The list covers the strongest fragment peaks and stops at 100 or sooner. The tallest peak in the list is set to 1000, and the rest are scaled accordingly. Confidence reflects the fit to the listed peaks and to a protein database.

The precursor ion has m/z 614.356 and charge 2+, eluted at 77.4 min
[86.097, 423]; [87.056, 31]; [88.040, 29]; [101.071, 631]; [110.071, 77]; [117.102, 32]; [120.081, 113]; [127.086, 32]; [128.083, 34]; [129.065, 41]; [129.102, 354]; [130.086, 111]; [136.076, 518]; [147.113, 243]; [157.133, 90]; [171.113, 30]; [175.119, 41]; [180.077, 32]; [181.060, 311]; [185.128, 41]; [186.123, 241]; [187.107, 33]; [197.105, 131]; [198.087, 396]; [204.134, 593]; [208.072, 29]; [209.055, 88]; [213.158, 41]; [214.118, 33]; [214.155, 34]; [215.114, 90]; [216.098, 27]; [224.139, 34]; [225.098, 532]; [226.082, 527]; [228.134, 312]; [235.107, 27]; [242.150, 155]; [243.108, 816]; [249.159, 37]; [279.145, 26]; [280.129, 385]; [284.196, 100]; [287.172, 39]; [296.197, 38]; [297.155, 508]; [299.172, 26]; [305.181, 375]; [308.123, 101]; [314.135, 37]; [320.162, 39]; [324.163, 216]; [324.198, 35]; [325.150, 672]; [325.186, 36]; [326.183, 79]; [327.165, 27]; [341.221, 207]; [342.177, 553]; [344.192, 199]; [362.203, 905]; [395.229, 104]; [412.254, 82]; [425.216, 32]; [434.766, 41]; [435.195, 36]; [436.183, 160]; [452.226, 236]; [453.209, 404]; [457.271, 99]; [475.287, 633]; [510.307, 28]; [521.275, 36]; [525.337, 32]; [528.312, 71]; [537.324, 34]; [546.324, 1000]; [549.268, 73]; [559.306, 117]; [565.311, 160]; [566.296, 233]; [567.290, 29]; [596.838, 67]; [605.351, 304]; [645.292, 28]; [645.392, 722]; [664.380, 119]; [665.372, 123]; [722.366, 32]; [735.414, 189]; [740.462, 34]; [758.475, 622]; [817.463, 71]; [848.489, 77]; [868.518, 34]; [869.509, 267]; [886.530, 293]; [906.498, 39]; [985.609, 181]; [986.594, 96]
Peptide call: QNVQLVALGTGK
ID confidence: 0.99
Modified residues: none
Intensity explained: 78%
Cleavages seen: 10 of 11
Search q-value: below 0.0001
Precursor neutral mass: 1226.697 Da
Interpreted peaks:
y1 147.113
y2 204.134
y3 305.181
y4 362.203
y5 475.287
y6 546.324
y7 645.392
y8 758.475
y9 886.530
y10 985.609
b2 243.108
b3 342.177
y1-H2O 129.102
y1-NH3 130.086
y2-H2O 186.123
y2-NH3 187.107
y3-H2O 287.172
y4-H2O 344.192
y5-H2O 457.271
y6-H2O 528.312
y8-H2O 740.462
y9-H2O 868.518
y9-NH3 869.509
y9-H2O 2+ 434.766
b2-H2O 225.098
b2-NH3 226.082
b3-H2O 324.163
b3-NH3 325.150
b4-H2O 452.226
b4-NH3 453.209
b5-H2O 565.311
b5-NH3 566.296
b6-H2O 664.380
b7-H2O 735.414
b9-NH3 906.498
a1 101.071
a2 215.114
p-H2O 2+ 605.351
int(AL-CO) 157.133
int(VA) 171.113
int(AL) 185.128
int(GTG-H2O) 198.087
int(LV) 213.158
int(NV) 214.118
int(QL-CO) 214.155
int(GTG) 216.098
int(VQ) 228.134
int(QL) 242.150
int(LVA) 284.196
int(VQL) 341.221
int(QLVA) 412.254
L/I immonium 86.097
N immonium 87.056

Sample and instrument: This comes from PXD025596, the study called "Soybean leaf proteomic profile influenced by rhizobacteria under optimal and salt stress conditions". Species sampled: Glycine max. Conditions of this sample: material: leaf; setting: growth chamber, vermiculite; time: 28 days after planting. Proteins were digested with trypsin. The instrument was Q Exactive HF.